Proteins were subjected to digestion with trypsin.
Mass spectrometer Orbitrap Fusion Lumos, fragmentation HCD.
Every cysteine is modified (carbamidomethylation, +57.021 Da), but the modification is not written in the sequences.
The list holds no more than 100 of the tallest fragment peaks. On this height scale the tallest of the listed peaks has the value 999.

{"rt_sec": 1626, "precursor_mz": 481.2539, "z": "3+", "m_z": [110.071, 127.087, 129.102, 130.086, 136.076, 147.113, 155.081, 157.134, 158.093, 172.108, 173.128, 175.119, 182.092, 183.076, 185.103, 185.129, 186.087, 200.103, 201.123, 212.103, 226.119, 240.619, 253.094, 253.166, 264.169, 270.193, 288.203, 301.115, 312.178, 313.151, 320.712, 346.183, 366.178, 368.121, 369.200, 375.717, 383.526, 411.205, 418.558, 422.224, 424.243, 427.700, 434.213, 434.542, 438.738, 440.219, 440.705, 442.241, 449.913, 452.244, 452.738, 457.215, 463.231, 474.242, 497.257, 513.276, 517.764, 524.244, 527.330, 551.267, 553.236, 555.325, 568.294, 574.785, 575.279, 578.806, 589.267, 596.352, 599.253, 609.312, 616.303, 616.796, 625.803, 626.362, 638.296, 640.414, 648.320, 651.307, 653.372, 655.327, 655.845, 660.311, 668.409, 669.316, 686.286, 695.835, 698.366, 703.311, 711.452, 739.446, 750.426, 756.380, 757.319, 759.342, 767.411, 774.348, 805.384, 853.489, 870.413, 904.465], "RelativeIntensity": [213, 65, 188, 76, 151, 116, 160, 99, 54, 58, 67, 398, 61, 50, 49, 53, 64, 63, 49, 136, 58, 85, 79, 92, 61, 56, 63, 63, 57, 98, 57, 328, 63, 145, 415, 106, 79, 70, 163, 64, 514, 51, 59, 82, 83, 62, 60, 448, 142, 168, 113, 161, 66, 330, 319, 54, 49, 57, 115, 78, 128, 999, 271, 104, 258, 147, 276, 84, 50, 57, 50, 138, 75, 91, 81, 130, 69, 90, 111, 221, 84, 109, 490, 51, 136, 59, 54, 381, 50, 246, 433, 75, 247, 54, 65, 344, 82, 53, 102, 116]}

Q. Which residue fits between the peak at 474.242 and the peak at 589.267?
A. Taking the difference yields 115.025, in agreement with aspartate (D), residue mass 115.027.

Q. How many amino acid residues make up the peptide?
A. Residue count: 13.

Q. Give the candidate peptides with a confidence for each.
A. GRVEIIANDQGNR
P(correct): 99%
Next best: n/a

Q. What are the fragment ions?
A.
ion	m/z
y1-NH3+	158.093
y1+	175.119
internal AND	301.115
y3+	346.183
b4+	442.241
y4-NH3+	457.215
y4+	474.242
a5+	527.330
b5+	555.325
b11-H2O++	568.294
y5+	589.267
b12-NH3++	625.803
a6+	640.414
b6+	668.409
y6-NH3+	686.286
y6+	703.311
a7+	711.452
b7+	739.446
y7-NH3+	757.319
y7+	774.348
b8+	853.489
y8-NH3+	870.413

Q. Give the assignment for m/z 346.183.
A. Peak at m/z 346.183, assigned y3+: the last 3 residues (GNR), charge 1+.

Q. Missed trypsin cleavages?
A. 1, on the C-terminal side of R2.